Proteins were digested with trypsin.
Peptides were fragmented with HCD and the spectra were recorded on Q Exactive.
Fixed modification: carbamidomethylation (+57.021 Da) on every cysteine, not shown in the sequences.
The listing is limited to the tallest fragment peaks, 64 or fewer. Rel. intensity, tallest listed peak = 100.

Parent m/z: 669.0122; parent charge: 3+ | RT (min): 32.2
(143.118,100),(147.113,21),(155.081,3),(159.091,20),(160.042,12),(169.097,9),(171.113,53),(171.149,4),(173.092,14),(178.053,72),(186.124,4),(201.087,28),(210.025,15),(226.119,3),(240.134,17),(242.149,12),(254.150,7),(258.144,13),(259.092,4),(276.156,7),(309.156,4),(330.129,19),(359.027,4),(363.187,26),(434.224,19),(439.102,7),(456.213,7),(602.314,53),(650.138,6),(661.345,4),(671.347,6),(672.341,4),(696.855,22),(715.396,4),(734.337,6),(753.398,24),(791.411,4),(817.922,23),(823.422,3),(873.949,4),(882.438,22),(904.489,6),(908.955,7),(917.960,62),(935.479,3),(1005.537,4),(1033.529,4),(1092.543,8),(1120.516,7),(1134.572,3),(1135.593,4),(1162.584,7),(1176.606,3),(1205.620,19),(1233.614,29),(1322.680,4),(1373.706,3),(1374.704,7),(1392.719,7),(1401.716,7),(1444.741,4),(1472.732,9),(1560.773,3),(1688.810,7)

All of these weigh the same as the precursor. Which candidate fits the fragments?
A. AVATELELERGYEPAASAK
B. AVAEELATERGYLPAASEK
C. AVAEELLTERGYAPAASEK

Best fit: B
b and y ions matched: 5 for A, 16 for B and 13 for C.

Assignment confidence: high
Peaks accounted for: 143.118 a2, 917.960 y17²⁺, 171.113 b2, 602.314 y6, 201.087 int. AE, 363.187 y3, 753.398 y14²⁺, 817.922 y15²⁺, 696.855 y13²⁺, 882.438 y16²⁺, 147.113 y1, 434.224 y4, 330.129 int. AEE, 240.134 int. PAA, 173.092 y3-H2O²⁺, 258.144 y2-H2O, 242.149 b3, 169.097 int. PA, 1374.704 y13-H2O, 276.156 y2, 1392.719 y13, 908.955 y17-H2O²⁺, 661.345 y12²⁺, 259.092 int. EE, 715.396 y7, 935.479 y9